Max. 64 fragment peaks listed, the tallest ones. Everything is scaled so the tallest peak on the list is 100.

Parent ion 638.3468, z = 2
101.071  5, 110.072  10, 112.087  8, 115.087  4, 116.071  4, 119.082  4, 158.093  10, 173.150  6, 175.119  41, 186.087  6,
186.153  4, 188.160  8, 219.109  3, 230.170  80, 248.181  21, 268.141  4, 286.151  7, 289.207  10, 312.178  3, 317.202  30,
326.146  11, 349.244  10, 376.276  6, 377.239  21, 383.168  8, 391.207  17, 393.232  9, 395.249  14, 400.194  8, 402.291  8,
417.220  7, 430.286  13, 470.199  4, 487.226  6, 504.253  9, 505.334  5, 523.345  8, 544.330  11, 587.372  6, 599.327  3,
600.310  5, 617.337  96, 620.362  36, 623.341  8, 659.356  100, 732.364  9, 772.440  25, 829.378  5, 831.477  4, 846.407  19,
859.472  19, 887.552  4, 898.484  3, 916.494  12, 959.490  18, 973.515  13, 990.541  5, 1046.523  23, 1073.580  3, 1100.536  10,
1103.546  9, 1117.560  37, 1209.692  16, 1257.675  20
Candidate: [+229.1629]-SINDLSGGQR
Conf.: high, 99%
Modified residues: a TMT 6/10/11-plex tag on the N-terminus; Theoretical neutral mass: 1274.6782 Da; Share of listed intensity explained: 62%; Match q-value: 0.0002; Observed mass: 1274.679 Da
Assigned peaks: 175.119 is y1; 417.220 is y4; 504.253 is y5; 617.337 is y6; 732.364 is y7; 846.407 is y8; 959.490 is y9; 317.202 is b1; 430.286 is b2; 544.330 is b3; 659.356 is b4; 772.440 is b5; 859.472 is b6; 916.494 is b7; 973.515 is b8; 158.093 is y1-NH3; 286.151 is y2-NH3; 400.194 is y4-NH3; 487.226 is y5-NH3; 599.327 is y6-H2O; 600.310 is y6-NH3; 829.378 is y8-NH3; 898.484 is b7-H2O; 289.207 is a1; 402.291 is a2; 831.477 is a6; 186.087 is internal GQ; 101.071 is immonium Q; 112.087 is immonium R-NH3; 230.170 is cleaved tag

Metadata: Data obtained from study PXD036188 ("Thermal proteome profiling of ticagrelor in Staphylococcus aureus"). Species: Staphylococcus aureus. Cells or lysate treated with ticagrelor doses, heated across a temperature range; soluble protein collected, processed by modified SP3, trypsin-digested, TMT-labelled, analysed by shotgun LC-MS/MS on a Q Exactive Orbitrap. Sample details: tmt mix: ticagrelor doses and temperatures (2D thermal proteome profiling). Cleavage enzyme: trypsin. The experiment used Q Exactive as its mass spectrometer.